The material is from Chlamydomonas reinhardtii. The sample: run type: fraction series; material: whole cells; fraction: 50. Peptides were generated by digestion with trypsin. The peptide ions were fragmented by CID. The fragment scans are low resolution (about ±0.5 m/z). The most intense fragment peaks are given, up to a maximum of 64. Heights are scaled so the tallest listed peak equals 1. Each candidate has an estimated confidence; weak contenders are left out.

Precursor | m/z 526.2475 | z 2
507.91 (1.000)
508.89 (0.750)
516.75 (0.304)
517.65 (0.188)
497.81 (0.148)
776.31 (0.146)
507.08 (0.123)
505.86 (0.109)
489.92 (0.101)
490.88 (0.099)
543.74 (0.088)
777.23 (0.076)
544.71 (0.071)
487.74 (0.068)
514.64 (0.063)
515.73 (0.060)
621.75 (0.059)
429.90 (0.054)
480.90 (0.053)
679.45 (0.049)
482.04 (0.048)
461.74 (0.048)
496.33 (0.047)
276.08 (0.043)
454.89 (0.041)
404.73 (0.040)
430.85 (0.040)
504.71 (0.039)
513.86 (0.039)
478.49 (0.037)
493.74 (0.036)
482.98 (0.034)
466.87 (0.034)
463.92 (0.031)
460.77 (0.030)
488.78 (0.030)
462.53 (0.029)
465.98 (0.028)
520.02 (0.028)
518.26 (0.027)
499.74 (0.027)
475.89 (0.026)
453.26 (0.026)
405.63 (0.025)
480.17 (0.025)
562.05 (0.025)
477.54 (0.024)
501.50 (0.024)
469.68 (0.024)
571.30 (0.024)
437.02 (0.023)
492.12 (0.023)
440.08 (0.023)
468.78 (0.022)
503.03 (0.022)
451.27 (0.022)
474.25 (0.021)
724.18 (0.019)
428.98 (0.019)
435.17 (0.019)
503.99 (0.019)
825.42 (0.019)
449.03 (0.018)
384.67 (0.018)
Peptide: FKPENC[Carbamidomethyl]EK 0.90
Modified residues: carbamidomethylation on C6
Error: +0.0 ppm
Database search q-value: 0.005
From protein: peptidylprolyl isomerase (CHLRE_11g479050v5, A8J746)
Protein's organism: Chlamydomonas reinhardtii
Observed mass: 1050.480 Da
Residues whose order the peaks leave open: F1-K8
Fragment ions: 516.75: precursor-H2O^2+ | 776.31: y6 or b6